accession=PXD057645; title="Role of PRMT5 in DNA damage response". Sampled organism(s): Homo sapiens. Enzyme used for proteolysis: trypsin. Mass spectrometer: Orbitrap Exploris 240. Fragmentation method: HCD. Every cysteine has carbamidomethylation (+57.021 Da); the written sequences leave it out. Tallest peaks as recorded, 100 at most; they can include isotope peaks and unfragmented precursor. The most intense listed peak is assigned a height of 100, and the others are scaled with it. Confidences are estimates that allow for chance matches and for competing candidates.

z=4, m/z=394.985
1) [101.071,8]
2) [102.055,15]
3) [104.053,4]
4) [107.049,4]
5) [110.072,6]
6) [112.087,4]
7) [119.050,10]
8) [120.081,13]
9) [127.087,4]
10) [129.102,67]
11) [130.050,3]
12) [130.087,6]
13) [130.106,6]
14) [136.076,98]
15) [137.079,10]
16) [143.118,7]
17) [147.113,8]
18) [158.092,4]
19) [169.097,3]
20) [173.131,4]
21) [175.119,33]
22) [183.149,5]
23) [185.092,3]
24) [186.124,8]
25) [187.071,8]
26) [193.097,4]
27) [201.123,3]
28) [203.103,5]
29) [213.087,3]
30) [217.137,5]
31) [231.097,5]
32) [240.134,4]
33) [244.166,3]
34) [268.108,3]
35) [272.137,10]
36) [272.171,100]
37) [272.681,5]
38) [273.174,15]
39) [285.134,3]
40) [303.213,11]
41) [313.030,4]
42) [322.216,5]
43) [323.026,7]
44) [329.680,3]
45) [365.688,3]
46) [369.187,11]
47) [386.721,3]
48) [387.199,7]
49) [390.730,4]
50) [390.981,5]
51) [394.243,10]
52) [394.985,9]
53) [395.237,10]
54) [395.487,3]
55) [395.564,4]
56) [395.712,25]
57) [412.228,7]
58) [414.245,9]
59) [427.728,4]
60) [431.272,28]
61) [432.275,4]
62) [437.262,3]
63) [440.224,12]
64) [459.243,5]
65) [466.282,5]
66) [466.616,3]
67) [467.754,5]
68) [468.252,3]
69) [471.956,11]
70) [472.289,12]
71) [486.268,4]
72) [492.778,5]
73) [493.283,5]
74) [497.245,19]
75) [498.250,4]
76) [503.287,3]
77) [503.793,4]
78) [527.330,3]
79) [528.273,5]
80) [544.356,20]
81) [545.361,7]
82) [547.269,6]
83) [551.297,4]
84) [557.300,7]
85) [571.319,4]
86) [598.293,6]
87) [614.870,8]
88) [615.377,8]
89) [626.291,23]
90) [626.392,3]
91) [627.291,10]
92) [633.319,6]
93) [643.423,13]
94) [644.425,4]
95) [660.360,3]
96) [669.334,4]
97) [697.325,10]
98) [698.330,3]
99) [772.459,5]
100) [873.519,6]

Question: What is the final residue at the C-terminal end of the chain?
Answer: It is arginine (R).

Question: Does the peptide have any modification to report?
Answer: No modification to report.

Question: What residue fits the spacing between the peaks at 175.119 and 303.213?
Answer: Taking the difference yields 128.094, in agreement with lysine (K), residue mass 128.095.

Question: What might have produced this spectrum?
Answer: YGKKVQTEVLQKR (confidence 0.99)

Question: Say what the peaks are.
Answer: 101.071 immonium Q, 102.055 immonium E, 112.087 immonium R-NH3, 136.076 immonium Y, 137.079 immonium Y 13C, 158.092 y1-NH3, 175.119 y1, 193.097 a2, 272.681 y4^2+, 303.213 y2, 322.216 y5^2+, 390.730 prec-NH3^4+, 390.981 prec-NH3^4+ 13C, 394.985 prec^4+, 395.237 prec^4+ 13C, 395.487 prec^4+ 13C2, 414.245 y3-NH3, 431.272 y3, 432.275 y3 13C, 437.262 y7^2+, 459.243 b8-NH3^2+, 467.754 b8^2+, 468.252 b8^2+ 13C, 471.956 y12^3+, 472.289 y12^3+ 13C, 492.778 y8-NH3^2+, 493.283 y8-NH3^2+ 13C, 527.330 y4-NH3, 544.356 y4, 545.361 y4 13C, 614.870 y10^2+, 615.377 y10^2+ 13C, 626.392 y5-NH3, 643.423 y5, 644.425 y5 13C, 772.459 y6, 873.519 y7

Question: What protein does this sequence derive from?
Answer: Probable rRNA-processing protein EBP2 (EBNA1BP2, Q99848), residues 176 to 188.

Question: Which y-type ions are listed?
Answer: y1, y2, y3, y4, y5, y6, y7, y10 and y12.